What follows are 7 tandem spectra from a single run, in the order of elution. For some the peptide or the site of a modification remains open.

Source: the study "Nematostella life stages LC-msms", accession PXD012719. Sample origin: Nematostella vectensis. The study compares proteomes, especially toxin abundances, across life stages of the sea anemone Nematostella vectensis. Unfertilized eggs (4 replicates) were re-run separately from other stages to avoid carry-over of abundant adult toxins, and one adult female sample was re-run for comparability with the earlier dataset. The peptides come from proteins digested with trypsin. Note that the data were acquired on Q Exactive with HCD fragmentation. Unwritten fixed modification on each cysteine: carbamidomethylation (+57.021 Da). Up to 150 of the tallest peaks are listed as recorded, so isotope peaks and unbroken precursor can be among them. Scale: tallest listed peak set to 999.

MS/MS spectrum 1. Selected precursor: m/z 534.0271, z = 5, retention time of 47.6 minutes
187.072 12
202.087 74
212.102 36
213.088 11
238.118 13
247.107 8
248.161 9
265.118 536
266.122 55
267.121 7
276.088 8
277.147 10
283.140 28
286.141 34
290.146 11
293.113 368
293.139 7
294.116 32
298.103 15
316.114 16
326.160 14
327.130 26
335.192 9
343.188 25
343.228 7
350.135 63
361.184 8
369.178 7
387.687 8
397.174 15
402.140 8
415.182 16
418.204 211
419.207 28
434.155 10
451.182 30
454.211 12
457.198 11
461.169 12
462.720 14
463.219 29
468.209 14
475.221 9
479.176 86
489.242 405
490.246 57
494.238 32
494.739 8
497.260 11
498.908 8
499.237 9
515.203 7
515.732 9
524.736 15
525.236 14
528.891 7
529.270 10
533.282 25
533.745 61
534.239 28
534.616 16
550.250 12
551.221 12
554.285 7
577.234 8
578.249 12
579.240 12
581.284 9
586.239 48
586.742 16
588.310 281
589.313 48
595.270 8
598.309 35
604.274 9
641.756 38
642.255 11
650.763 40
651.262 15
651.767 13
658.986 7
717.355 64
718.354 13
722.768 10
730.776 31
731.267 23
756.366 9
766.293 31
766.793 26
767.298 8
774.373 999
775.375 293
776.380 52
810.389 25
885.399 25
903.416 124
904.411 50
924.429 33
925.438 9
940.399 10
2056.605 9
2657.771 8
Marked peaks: none made
Possible sequences: unassigned
Measured neutral mass: 2665.099 Da
Seems to contain ions of: YEGEVAGADR/2 at m/z 533.74, with 290.15 = y2 | 293.11 = b2 | 350.14 = b3 | 361.18 = y3 | 418.20 = y4 | 479.18 = b4 | 489.24 = y5 | 578.25 = b5 | 588.31 = y6 | 717.36 = y7 | 774.37 = y8 | 903.42 = y9

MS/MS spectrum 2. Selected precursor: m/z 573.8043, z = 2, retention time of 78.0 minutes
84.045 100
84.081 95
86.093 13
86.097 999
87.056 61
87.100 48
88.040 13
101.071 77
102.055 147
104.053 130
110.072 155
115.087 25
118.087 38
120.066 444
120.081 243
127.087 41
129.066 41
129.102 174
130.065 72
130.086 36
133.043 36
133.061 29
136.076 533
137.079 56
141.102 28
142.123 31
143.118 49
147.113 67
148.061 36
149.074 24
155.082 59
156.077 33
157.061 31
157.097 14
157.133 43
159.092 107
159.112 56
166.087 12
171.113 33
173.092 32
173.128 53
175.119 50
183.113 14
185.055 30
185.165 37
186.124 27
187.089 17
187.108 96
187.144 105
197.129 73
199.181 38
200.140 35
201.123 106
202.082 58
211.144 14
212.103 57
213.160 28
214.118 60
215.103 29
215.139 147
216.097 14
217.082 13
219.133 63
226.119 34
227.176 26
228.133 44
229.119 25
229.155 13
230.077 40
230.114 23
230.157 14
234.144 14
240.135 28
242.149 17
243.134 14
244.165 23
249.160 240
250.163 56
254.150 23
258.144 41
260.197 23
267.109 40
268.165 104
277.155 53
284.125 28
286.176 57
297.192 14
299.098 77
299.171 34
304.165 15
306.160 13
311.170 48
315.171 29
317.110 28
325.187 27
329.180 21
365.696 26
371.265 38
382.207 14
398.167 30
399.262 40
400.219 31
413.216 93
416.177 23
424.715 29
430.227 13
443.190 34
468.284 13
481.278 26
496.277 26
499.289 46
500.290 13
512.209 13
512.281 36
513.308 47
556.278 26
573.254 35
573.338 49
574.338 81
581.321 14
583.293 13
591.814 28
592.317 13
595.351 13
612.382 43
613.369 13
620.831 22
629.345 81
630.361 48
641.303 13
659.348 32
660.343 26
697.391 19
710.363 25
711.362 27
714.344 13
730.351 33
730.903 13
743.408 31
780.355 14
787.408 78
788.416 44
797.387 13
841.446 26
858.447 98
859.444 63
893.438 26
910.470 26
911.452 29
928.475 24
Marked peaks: none made
Possible sequences: no peptide assigned
Measured neutral mass: 1145.594 Da

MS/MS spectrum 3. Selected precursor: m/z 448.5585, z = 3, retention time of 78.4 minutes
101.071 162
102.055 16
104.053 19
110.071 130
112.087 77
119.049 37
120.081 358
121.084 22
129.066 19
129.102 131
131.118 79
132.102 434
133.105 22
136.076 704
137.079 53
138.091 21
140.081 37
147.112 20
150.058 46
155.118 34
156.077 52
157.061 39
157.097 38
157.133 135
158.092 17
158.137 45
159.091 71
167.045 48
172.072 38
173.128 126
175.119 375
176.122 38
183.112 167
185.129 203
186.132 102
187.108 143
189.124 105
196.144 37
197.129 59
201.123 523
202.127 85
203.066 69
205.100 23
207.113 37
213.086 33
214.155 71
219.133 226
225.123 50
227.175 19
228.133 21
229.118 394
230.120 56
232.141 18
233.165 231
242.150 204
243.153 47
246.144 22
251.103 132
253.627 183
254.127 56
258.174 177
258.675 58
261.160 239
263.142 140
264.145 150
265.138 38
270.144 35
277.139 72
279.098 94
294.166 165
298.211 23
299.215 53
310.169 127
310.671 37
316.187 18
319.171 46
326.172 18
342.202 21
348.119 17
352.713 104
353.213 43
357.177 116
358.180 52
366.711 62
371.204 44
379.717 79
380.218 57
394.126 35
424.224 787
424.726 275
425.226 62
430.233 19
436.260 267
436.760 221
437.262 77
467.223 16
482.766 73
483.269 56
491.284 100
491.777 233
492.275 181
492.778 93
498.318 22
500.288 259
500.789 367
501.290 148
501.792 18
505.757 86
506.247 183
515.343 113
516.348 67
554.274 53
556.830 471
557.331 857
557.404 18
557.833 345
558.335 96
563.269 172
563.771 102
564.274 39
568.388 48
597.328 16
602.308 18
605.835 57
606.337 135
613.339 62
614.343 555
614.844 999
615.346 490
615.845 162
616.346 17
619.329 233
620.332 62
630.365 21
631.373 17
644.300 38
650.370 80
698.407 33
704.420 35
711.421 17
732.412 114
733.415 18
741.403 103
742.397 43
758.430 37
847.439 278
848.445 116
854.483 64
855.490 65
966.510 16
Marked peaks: none made
Possible sequences: unknown
Measured neutral mass: 1342.654 Da

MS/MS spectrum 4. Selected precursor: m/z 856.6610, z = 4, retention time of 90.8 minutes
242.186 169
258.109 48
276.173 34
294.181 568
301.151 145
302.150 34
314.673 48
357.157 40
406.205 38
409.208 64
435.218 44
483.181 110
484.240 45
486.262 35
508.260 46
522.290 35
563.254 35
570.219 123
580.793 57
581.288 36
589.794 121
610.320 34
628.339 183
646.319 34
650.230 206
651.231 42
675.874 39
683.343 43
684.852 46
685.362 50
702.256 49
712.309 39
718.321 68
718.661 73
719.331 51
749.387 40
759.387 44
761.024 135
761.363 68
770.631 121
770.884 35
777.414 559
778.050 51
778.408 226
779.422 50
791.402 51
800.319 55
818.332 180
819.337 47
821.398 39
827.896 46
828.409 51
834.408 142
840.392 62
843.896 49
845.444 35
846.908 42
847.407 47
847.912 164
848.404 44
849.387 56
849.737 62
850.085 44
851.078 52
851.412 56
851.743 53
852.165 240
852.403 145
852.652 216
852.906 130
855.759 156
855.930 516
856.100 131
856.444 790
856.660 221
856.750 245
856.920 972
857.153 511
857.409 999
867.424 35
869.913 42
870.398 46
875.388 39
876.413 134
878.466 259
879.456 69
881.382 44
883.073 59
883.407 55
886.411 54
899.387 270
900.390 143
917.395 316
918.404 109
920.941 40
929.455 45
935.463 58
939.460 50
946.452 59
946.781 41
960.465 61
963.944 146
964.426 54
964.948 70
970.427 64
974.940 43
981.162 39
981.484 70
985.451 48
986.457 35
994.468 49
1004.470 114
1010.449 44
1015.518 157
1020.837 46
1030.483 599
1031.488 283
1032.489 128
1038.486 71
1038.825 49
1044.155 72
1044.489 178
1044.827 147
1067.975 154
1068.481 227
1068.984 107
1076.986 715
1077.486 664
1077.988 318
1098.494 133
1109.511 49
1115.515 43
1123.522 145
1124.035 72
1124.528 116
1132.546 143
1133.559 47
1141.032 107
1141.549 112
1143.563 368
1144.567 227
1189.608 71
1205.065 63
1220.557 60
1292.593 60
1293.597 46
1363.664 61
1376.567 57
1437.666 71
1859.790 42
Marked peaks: none made
Possible sequences: unidentified
Measured neutral mass: 3422.615 Da

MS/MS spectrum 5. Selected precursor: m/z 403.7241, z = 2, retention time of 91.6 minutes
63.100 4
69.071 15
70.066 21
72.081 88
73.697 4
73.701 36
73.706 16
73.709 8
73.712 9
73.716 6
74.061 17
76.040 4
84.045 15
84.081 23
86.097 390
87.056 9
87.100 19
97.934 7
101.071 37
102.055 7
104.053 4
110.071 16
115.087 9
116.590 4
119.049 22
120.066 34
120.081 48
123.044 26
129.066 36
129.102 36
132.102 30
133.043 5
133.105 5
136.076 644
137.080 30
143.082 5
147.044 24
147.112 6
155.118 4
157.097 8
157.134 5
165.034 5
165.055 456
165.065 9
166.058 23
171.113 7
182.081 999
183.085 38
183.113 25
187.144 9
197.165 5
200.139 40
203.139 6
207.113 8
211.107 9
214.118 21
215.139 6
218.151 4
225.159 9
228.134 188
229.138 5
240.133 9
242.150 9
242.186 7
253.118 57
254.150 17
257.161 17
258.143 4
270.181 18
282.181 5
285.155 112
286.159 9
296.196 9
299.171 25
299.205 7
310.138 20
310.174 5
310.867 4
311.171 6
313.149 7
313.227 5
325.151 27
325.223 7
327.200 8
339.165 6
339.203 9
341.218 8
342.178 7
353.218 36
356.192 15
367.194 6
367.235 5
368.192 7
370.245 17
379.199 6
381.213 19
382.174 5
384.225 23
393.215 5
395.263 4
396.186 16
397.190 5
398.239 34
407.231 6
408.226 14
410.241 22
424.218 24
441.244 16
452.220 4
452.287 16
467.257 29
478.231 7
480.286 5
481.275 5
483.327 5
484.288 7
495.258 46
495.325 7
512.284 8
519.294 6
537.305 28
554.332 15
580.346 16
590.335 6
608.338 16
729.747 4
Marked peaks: none made
Possible sequences: unassigned
Measured neutral mass: 805.434 Da

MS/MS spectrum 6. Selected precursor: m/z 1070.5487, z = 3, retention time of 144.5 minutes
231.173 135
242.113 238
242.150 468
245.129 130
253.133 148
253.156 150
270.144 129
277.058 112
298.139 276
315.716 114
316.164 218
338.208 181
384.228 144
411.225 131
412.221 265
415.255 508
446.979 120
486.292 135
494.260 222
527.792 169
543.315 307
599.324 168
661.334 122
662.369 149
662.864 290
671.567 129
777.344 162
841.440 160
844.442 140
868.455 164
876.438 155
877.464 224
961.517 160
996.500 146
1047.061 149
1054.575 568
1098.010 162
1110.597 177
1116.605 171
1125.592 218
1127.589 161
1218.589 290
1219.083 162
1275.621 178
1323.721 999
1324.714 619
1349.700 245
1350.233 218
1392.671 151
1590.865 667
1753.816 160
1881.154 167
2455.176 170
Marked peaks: 1323.72 = y13 | 1590.87 = y16 | 1324.71 = y13 isotope | 1054.58 = y10 | 1349.70 = y27^2+ | 877.46 = y17^2+ | 494.26 = b5-H2O | 316.16 = internal PFA | 338.21 = b3 | 527.79 = y10^2+ | 868.46 = y17-H2O^2+ | 961.52 = y19^2+ | 662.37 = y13^2+ | 844.44 = y8 | 270.14 = internal PAT
Possible sequences:
- [Gln->pyro-Glu]-QIISSPFAGAEGFPAYPAVPATPLGFGAVHTR (prob. 90%)
Formula: C151H221N37O41
Bond coverage: 8 of 31
Protein: Uncharacterized protein (NEMVEDRAFT_v1g243188, A7S6E5)
Measured neutral mass: 3208.624 Da
Residues the ladder does not order: Q1-I3, P6-F13, P14-A15, P17-V19, P20-T22, P23-L24, G25-R32

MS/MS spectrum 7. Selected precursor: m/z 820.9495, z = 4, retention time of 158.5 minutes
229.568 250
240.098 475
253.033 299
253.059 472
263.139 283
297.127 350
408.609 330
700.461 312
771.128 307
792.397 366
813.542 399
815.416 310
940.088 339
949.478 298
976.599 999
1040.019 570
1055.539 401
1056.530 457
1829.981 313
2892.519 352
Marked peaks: none made
Possible sequences: unidentified
Measured neutral mass: 3279.769 Da